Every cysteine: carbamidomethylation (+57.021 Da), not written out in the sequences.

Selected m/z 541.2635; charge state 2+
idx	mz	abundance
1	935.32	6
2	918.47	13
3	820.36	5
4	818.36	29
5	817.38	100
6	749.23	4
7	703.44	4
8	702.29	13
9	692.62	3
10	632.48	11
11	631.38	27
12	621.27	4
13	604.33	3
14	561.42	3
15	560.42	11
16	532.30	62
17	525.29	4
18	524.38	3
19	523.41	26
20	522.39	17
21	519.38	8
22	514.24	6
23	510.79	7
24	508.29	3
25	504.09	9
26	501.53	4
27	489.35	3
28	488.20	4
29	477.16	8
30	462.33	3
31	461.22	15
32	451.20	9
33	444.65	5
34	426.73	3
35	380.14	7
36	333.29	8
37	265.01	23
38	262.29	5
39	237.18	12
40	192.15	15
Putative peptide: YTDAAVQADK (very strong)
Mods: none; Elemental formula: C46H72N12O18; Monoisotopic mass: 1080.5088 Da; Precursor error: +3.4 ppm; Share of listed intensity explained: 79%; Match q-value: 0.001; From protein: Glucose-regulated protein 78, putative (Tb11.02.5450, Q384Q5); Taxon: Trypanosoma brucei; Measured neutral mass: 1080.512 Da; Order not fixed by the main ion series: none
Interpreted peaks:
| m/z | ion |
|---|---|
| 817.38 | y8 |
| 532.30 | precursor-H2O++ |
| 818.36 | y8 13C |
| 631.38 | y6 |
| 265.01 | b2 |
| 522.39 | b5 |
| 461.22 | y4 |
| 918.47 | y9 |
| 702.29 | y7 |
| 237.18 | a2 |
| 560.42 | y5 |
| 632.48 | y6 13C |
| 504.09 | b5-H2O |
| 451.20 | b4 |
| 333.29 | y3 |
| 380.14 | b3 |
| 935.32 | b9 |
| 262.29 | y2 |
| 820.36 | b8 |
| 749.23 | b7 |
| 621.27 | b6 |
| 703.44 | y7 13C |
| 561.42 | y5 13C |
| 462.33 | y4 13C |

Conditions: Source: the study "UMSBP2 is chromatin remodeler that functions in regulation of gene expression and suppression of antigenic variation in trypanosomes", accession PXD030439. Species sampled: Trypanosoma brucei. The study examines whether the Trypanosoma brucei zinc-finger protein UMSBP2 acts as a chromatin remodeler. Proteins binding UMSBP2 were captured from cell lysate on an affinity column carrying UMSBP2, eluted with high salt, separated by SDS-PAGE, and gel bands were identified by LC-MS/MS. Enzyme used for proteolysis: trypsin. Note that the data were acquired on LTQ Orbitrap with CID fragmentation. Expect fragment mass errors of up to 0.5 m/z.